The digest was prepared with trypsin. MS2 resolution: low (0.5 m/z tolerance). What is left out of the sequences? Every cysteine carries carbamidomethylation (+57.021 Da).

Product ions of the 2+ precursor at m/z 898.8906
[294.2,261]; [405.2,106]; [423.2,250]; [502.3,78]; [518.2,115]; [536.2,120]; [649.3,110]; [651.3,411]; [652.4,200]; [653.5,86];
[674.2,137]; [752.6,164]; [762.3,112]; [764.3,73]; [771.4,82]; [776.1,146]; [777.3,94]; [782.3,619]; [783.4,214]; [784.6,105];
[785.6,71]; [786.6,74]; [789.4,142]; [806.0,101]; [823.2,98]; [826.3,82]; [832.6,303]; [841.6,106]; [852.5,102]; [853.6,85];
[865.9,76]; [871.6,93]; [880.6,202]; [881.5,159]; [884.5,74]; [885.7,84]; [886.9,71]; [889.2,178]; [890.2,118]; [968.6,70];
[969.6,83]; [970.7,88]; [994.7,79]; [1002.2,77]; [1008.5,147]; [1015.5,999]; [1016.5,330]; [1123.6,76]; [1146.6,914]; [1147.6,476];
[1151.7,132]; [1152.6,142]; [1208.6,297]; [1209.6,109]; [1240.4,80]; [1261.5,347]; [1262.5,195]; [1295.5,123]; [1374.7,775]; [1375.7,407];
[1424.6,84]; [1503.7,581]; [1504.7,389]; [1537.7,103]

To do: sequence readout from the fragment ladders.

The neutral mass calculated from the precursor m/z 898.8906 and charge 2+ is 1795.767 Da.

y series read C-terminus first; origin at water plus a proton (19.018):
y2 294.2: +275.2 = tentatively C(+57.02) + D, or F + K/Q, or K/Q + M(+15.99), order unknown
y3 423.2: +129.0 = E
y4 536.2: +113.0 = L/I
y5 651.3: +115.1 = D
y6 782.3: +131.0 = M
y8 1008.5: +226.2 = tentatively E + P, or L/I + L/I, order unknown
y9 1123.6: +115.1 = D
y11 1295.5: +171.9 = tentatively A + T, or D + G, order unknown
y12 1424.6: +129.1 = E
y13 1537.7: +113.1 = L/I
Mass difference, last y ion to MH+: 259.1 = tentatively C(+57.02) + V, or K/Q + M, order unknown

Beginning at a proton (1.007), read the b ions from the N-terminus:
b 502.3: +501.3 = a stretch that the mass alone does not identify
b 789.4: +287.1 = tentatively M + R, or T + W, order unknown
b 1015.5: +226.1 = tentatively E + P, or L/I + L/I, order unknown
b 1146.6: +131.1 = M
b 1261.5: +114.9 = D
b 1374.7: +113.2 = L/I
b 1503.7: +129.0 = E
From the final b ion to the whole peptide (MH+ minus water): 275.1 = tentatively C(+57.02) + D, or F + K/Q, or K/Q + M(+15.99), order unknown

What the steps support is [259.1 Da]LE[171.9 Da]D[226.1 Da]MDLE[275.2 Da]; they leave the rest open. I and L are not distinguished.

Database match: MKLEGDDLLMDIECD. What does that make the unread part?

Gap 259.1 -> MK (259.135)
Gap 171.9 -> GD (172.048)
Gap 226.1 -> LL (226.168)
Gap 275.2 -> C[Carbamidomethyl]D (275.058)
Its calculated mass is 1795.768 Da, and the precursor gives 1795.767.

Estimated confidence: confident, 99%
Identified fragments:
- 294.2: y2
- 423.2: y3
- 536.2: y4
- 651.3: y5
- 782.3: y6
- 1008.5: y8
- 1123.6: y9
- 1295.5: y11
- 1424.6: y12
- 1537.7: y13
- 502.3: b4
- 789.4: b7
- 1015.5: b9
- 1146.6: b10
- 1261.5: b11
- 1374.7: b12
- 1503.7: b13
- 752.6: b13++
- 832.6: b14++
- 405.2: y3-H2O
- 518.2: y4-H2O
- 764.3: y6-H2O
- 771.4: b7-H2O
- 884.5: b8-H2O
- 652.4: y5 isotope
- 783.4: y6 isotope
- 1016.5: b9 isotope
- 1147.6: b10 isotope
- 1262.5: b11 isotope
- 1375.7: b12 isotope
- 1504.7: b13 isotope